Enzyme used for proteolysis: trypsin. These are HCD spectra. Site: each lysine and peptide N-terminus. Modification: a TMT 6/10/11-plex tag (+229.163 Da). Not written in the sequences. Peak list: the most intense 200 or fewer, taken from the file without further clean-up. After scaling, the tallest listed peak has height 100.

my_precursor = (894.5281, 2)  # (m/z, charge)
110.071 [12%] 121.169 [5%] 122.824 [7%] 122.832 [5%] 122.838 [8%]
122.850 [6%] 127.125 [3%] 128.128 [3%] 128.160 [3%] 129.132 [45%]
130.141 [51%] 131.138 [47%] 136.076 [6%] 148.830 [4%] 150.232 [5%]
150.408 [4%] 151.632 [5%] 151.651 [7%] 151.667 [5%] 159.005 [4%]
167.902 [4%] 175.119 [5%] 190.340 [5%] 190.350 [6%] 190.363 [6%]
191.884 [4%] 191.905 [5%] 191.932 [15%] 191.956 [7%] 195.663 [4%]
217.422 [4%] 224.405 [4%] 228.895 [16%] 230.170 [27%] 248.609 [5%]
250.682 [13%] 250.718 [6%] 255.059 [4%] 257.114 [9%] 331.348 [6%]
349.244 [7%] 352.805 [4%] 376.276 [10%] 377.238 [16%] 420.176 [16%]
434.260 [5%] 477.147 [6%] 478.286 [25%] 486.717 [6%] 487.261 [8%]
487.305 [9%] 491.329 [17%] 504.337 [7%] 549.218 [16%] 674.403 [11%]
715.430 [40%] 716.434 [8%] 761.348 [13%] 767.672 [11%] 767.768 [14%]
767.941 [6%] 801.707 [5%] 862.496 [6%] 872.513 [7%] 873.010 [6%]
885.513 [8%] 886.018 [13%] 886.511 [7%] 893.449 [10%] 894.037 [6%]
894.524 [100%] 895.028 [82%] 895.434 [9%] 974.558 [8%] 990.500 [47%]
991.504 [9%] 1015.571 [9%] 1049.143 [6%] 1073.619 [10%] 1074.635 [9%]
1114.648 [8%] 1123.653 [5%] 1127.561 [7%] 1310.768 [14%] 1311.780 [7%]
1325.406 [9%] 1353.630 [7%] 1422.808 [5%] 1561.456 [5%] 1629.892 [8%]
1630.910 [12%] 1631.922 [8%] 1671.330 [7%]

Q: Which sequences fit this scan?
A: FTPVVSNVPNQK 0.99

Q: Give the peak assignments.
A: {"127.125": "reporter ion", "128.128": "reporter ion", "129.132": "reporter ion", "130.141": "reporter ion", "131.138": "reporter ion", "230.170": "tag ion", "349.244": "a1", "376.276": "y1", "377.238": "b1", "478.286": "b2", "487.305": "y2-NH3", "504.337": "y2", "674.403": "b4", "715.430": "y4", "716.434": "y4 M+1", "885.513": "parent-H2O++", "886.018": "parent-NH3++", "894.524": "parent++", "895.028": "parent++ M+1", "974.558": "b7", "1015.571": "y7", "1073.619": "b8", "1114.648": "y8", "1310.768": "y10", "1311.780": "y10 M+1"}

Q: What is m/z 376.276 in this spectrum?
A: m/z 376.276 is due to y1, that is, the last residue (K), charge 1+.

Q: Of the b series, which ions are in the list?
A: b1, b2, b4, b7 and b8.

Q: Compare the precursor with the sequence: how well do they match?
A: With a calculated m/z of 894.5246, the error comes to +3.9 ppm.

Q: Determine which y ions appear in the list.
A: y1, y2, y4, y7, y8 and y10.